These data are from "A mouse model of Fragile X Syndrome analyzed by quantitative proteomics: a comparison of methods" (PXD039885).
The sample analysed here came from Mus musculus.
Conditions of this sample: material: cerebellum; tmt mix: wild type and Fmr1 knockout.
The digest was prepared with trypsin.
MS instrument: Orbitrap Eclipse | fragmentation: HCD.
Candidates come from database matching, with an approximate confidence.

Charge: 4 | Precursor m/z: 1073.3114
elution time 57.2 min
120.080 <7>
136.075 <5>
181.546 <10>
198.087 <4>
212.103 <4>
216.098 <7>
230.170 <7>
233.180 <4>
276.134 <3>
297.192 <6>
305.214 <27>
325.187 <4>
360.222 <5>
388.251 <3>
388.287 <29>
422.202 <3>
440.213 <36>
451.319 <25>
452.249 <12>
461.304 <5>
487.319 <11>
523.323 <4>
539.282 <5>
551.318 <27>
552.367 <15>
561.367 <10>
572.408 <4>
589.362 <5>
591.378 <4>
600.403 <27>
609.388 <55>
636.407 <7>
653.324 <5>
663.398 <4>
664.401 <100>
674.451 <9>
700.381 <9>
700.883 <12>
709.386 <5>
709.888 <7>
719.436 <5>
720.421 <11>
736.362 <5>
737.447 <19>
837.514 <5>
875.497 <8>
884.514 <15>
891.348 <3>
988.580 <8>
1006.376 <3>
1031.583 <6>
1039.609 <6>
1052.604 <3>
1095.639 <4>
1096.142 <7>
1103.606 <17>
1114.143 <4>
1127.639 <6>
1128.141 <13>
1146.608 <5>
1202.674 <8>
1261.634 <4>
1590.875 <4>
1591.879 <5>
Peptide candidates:
* (tmtpro)-M(ox)VIPGGIDVNTYLQK(tmtpro)PSQGM(ox)TSADDFFQGTK(tmtpro) (prob. 0.99)
Mods: a TMTpro tag on the N-terminus, oxidation on M1, a TMTpro tag on K15, oxidation on M20 and a TMTpro tag on K31
Calculated monoisotopic mass: 4289.2170 Da
Precursor error: -0.1 ppm
Share of listed intensity explained: 78%
Bonds covered: 16 of 30
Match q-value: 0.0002
Source protein: Dihydropyrimidinase-related protein 1 (Crmp1, P97427)
Position in protein: 64-94
Order not shown by the fragments: P4-G6, N10-K15, P16-A23
Peak assignments: imm(F) 120.080, imm(Y) 136.075, NT-H2O internal 198.087, PGG internal 212.103, NT internal 216.098, FQ internal 276.134, whole tag 305.214, IPGG internal 325.187, y4-H2O++ 360.222, PGGID internal 440.213, y1 451.319, b1 452.249, b2-CH4SO 487.319, a2 523.323, PGGIDV internal 539.282, b2 551.318, y2 552.367, QK(tmtpro) internal 561.367, y3-H2O 591.378, b3-CH4SO 600.403, y3 609.388, a3 636.407, b3 664.401, LQK(tmtpro) internal 674.451, y4-H2O 719.436, y4-NH3 720.421, y4 737.447, YLQK(tmtpro) internal 837.514, b6 875.497, y5 884.514, b7 988.580, y6 1031.583, b8-CH4SO 1039.609, b8 1103.606, b15++ 1127.639, b15++ isotope 1128.141, y7 1146.608, b9 1202.674, y8 1261.634